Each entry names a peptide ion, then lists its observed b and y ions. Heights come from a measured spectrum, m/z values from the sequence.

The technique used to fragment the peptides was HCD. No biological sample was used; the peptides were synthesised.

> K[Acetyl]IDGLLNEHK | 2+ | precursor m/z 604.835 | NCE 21
147.113 7 y1
284.172 5 y2
284.197 37 b2
399.224 23 b3
413.214 4 y3
456.245 6 b4
463.241 3 y8^2
527.257 12 y4
531.783 3 b9^2
569.329 10 b5
640.341 19 y5
682.413 5 b6
753.425 4 y6
796.456 2 b7
810.447 26 y7
925.474 100 y8
1038.558 7 y9
1062.558 7 b9

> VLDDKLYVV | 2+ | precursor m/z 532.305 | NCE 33
118.086 71 y1
213.160 78 b2
217.155 40 y2
328.187 10 b3
368.716 7 y6^2
380.218 3 y3
424.232 2 b7^2
426.229 2 y7^2
443.214 12 b4
493.302 3 y4
571.309 34 b5
621.397 6 y5
684.393 54 b6
736.424 18 y6
847.456 100 b7
851.451 46 y7
946.524 18 b8
964.535 16 y8

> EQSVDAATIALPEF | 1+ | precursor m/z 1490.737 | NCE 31
258.108 46 b2
392.182 100 y3
444.209 30 b4
505.266 24 y4
559.236 33 b5
630.273 55 b6
701.310 48 b7
802.358 52 b8
915.442 52 b9
986.479 64 b10

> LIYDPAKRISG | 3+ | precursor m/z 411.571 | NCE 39
163.071 2 y2
227.175 11 b2
316.198 3 y6^2
364.724 57 y7^2
390.239 3 b3
422.238 5 y8^2
432.257 10 y4
560.352 35 y5
631.389 64 y6
728.441 100 y7
843.468 8 y8
1006.532 3 y9

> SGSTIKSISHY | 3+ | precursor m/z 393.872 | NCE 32
145.061 60 b2
182.081 19 y1
232.093 8 b3
319.140 95 y2
367.695 21 y6^2
406.172 94 y3
518.277 8 y9^2
519.256 21 y4
546.788 21 y10^2
574.320 8 b6
606.288 97 y5
734.383 100 y6
774.436 17 b8
847.467 23 y7

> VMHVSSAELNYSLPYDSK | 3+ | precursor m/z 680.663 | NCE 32
147.113 8 y1
234.145 19 y2
305.148 7 y5^2
349.172 15 y3
361.690 2 y6^2
368.175 21 b3
421.197 4 b8^2
467.243 14 b4
477.739 3 b9^2
512.235 8 y4
534.761 2 b10^2
554.276 7 b5
609.288 100 y5
616.292 2 b11^2
641.308 5 b6
659.808 1 b12^2
712.345 12 b7
722.372 23 y6
809.404 38 y7
841.387 52 b8
954.471 18 b9
972.467 16 y8
1068.514 18 b10
1086.510 9 y9

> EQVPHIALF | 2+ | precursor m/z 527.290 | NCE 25
166.086 100 y1
258.108 27 b2
279.170 25 y2
349.205 1 y6^2
352.690 2 b6^2
357.177 7 b3
388.208 9 b7^2
398.739 2 y7^2
444.751 6 b8^2
463.292 2 y4
591.289 3 b5
600.350 7 y5
697.403 63 y6
704.373 5 b6
775.410 14 b7
796.472 28 y7
888.494 16 b8

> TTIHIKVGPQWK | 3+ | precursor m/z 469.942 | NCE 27
147.113 7 y1
203.103 31 b2
279.655 6 y4^2
308.166 5 y5^2
333.192 9 y2
347.716 3 b6^2
357.700 5 y6^2
397.250 5 b7^2
421.748 7 y7^2
425.761 3 b8^2
453.246 10 b4
461.251 2 y3
478.290 16 y8^2
538.317 6 b10^2
546.819 96 y9^2
558.303 14 y4
566.330 7 b5
603.361 100 y10^2
615.325 33 y5
631.356 3 b11^2
653.885 45 y11^2
694.425 5 b6
714.393 22 y6
842.488 14 y7
955.572 13 y8
1092.631 1 y9